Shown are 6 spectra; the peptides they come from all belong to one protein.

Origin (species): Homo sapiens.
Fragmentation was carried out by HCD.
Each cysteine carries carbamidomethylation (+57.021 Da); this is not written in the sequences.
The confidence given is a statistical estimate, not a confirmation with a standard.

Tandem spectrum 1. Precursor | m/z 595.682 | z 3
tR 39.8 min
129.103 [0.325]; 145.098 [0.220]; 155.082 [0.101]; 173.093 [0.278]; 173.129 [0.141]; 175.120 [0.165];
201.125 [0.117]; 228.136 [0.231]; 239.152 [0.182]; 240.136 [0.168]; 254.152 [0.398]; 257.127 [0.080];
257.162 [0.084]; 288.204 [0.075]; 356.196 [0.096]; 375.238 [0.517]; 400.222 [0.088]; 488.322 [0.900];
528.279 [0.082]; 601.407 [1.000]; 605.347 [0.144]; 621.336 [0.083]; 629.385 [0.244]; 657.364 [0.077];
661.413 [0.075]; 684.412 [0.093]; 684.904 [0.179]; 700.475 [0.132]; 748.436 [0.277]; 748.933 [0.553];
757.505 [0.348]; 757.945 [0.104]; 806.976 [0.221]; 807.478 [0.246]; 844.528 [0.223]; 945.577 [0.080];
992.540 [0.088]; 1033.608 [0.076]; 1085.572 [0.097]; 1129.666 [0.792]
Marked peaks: 175.120 -> y1 +R; 288.204 -> y2 +I; 375.238 -> y3 +S; 488.322 -> y4 +L; 601.407 -> y5 +I; 700.475 -> y6 +V; 757.505 -> y7 +G; 844.528 -> y8 +S; 945.577 -> y9 +T; 1129.666 -> y11 +PS; 629.385 -> y12++ +K; 806.976 -> y15++ +VQQ; 173.093 -> b2 +AT; 400.222 -> b4 +VQ; 528.279 -> b5 +Q; 1085.572 -> b11; 684.412 -> y13-H2O++; 684.904 -> y13-NH3++; 748.436 -> y14-H2O++; 748.933 -> y14-NH3++; 155.082 -> b2-H2O; 254.152 -> b3-H2O; 145.098 -> a2; 173.129 -> internal TV-CO; 201.125 -> internal TV; 228.136 -> internal VQ; 257.127 -> internal QQ; 257.162 -> internal QK; 356.196 -> internal VQQ; 807.478 -> y15++ iso1
Match: ATVQQKPSTSGVILSIR - confident

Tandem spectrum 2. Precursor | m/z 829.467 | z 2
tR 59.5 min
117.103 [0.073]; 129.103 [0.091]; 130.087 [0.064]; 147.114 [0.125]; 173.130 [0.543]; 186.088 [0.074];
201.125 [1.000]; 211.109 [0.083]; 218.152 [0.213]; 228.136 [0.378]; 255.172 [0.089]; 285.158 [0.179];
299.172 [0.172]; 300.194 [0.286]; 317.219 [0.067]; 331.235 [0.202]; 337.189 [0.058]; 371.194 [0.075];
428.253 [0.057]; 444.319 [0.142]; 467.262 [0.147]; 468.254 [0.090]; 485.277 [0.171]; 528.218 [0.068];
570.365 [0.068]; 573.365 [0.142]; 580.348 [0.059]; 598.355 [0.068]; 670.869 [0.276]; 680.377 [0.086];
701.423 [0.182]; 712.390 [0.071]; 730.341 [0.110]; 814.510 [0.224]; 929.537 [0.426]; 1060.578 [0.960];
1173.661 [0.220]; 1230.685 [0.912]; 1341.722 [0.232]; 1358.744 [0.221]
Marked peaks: 147.114 -> y1 +K; 218.152 -> y2 +A; 331.235 -> y3 +L; 444.319 -> y4 +L; 573.365 -> y5 +E; 701.423 -> y6 +Q; 814.510 -> y7 +L; 929.537 -> y8 +D; 1060.578 -> y9 +M; 1173.661 -> y10 +I; 1230.685 -> y11 +G; 1358.744 -> y12 +Q; 201.125 -> b2 +SL; 300.194 -> b3 +V; 428.253 -> b4 +Q; 485.277 -> b5 +G; 598.355 -> b6 +I; 129.103 -> y1-H2O; 130.087 -> y1-NH3; 1341.722 -> y12-NH3; 670.869 -> y12-H2O++; 467.262 -> b5-H2O; 468.254 -> b5-NH3; 580.348 -> b6-H2O; 173.130 -> a2; 570.365 -> a6; 186.088 -> internal QG; 228.136 -> internal VQ; 285.158 -> internal VQG; 299.172 -> internal QGI; 371.194 -> internal LQE
Match: SLVQGIMDLQELLAK - confident

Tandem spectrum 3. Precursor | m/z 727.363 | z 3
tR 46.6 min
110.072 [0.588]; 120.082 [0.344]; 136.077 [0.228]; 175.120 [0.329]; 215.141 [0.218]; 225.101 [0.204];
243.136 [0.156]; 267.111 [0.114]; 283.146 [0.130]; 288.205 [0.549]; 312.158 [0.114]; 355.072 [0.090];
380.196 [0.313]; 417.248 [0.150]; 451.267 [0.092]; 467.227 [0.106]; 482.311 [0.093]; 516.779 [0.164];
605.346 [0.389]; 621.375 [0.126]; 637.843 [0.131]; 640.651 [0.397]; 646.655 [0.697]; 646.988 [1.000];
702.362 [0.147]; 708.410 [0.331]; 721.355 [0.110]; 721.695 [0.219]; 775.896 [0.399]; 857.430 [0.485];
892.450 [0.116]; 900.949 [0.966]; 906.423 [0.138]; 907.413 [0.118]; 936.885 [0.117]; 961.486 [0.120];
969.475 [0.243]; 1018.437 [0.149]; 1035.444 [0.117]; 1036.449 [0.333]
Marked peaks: 175.120 -> y1 +R; 288.205 -> y2 +I; 417.248 -> y3 +E; 516.779 -> y9++; 637.843 -> y11++ +LE; 702.362 -> y12++ +E; 775.896 -> y13++ +F; 857.430 -> y14++ +Y; 900.949 -> y15++ +S; 969.475 -> y16++ +H; 646.655 -> y16+++; 243.136 -> b2 +LE; 380.196 -> b3 +H; 467.227 -> b4 +S; 215.141 -> a2; 721.355 -> precursor-H2O+++; 721.695 -> precursor-NH3+++; 225.101 -> internal HS; 267.111 -> internal EH; 110.072 -> imm. H; 120.082 -> imm. F; 136.077 -> imm. Y; 646.988 -> y16+++ iso1
Match: LEHSYFELESSGLRDEIR - confident

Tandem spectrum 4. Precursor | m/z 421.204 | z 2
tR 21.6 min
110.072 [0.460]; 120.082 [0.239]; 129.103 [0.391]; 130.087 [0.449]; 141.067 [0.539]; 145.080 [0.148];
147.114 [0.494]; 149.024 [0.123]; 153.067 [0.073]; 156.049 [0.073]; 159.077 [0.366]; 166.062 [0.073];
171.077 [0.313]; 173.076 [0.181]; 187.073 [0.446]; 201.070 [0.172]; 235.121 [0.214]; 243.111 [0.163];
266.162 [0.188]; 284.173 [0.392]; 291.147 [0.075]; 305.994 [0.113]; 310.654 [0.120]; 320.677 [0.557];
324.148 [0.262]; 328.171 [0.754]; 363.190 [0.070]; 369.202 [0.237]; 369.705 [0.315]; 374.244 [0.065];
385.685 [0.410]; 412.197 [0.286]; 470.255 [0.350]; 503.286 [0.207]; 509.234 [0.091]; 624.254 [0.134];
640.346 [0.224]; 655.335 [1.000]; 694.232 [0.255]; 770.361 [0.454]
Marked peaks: 147.114 -> y1 +K; 284.173 -> y2 +H; 470.255 -> y3 +W; 655.335 -> y5 +GQ; 328.171 -> y5++; 770.361 -> y6 +D; 385.685 -> y6++; 187.073 -> b2 +AD; 129.103 -> y1-H2O; 130.087 -> y1-NH3; 266.162 -> y2-H2O; 291.147 -> y4-NH3++; 159.077 -> a2; 412.197 -> precursor-H2O++; 324.148 -> internal WH; 110.072 -> imm. H
Match: ADGQWHK - confident

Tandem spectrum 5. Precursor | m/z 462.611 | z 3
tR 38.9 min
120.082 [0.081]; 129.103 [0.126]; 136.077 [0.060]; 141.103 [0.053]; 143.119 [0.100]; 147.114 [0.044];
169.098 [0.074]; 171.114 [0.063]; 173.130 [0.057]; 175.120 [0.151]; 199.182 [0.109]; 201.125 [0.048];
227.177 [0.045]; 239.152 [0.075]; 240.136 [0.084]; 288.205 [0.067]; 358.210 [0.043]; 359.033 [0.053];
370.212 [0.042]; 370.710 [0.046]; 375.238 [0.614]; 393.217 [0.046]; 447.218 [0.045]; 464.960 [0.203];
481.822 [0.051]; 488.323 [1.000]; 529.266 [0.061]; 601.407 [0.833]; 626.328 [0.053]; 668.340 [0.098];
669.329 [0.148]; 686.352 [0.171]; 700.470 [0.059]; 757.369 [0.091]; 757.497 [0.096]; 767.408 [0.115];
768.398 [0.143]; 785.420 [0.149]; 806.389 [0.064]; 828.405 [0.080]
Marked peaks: 175.120 -> y1 +R; 288.205 -> y2 +I; 375.238 -> y3 +S; 488.323 -> y4 +L; 601.407 -> y5 +I; 700.470 -> y6 +V; 757.497 -> y7 +G; 686.352 -> b7; 785.420 -> b8 +V; 393.217 -> b8++; 358.210 -> y3-NH3; 239.152 -> b2-H2O; 240.136 -> b2-NH3; 120.082 -> b2-H2O++; 169.098 -> b3-NH3++; 668.340 -> b7-H2O; 669.329 -> b7-NH3; 767.408 -> b8-H2O; 768.398 -> b8-NH3; 173.130 -> internal LS-CO; 199.182 -> internal IL-CO; 201.125 -> internal LS; 227.177 -> internal IL; 529.266 -> internal PSTSGV
Match: QKPSTSGVILSIR - confident

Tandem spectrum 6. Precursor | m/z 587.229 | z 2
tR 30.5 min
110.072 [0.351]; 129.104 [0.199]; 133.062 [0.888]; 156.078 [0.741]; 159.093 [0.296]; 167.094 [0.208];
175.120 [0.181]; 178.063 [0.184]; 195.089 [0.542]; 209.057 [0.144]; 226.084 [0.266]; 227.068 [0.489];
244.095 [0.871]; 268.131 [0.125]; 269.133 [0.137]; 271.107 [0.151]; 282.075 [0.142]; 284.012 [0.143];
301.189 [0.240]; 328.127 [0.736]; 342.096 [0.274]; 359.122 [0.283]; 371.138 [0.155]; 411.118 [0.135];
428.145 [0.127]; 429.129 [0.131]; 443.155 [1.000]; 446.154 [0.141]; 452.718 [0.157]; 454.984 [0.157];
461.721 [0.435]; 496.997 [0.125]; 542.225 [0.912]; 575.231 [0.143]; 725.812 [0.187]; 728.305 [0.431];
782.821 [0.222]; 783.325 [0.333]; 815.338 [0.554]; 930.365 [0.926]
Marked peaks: 156.078 -> y1 +H; 271.107 -> y2 +D; 328.127 -> y3 +G; 443.155 -> y4 +D; 542.225 -> y5 +V; 728.305 -> y6 +W; 815.338 -> y7 +S; 930.365 -> y8 +D; 244.095 -> b2 +DQ; 359.122 -> b3 +D; 446.154 -> b4 +S; 226.084 -> b2-H2O; 227.068 -> b2-NH3; 342.096 -> b3-NH3; 428.145 -> b4-H2O; 429.129 -> b4-NH3; 110.072 -> imm. H; 159.093 -> imm. W
Match: DQDSWVDGDH - confident

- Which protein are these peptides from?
  Protein kinase C-binding protein NELL1 (NELL1, Q92832).

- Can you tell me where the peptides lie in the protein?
  ATVQQKPSTSGVILSIR (91-107), QKPSTSGVILSIR (95-107), LEHSYFELESSGLRDEIR (109-126), ADGQWHK (145-151), SLVQGIMDLQELLAK (235-249), DQDSWVDGDH (282-291).

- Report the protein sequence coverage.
  67 of 810 residues (8%).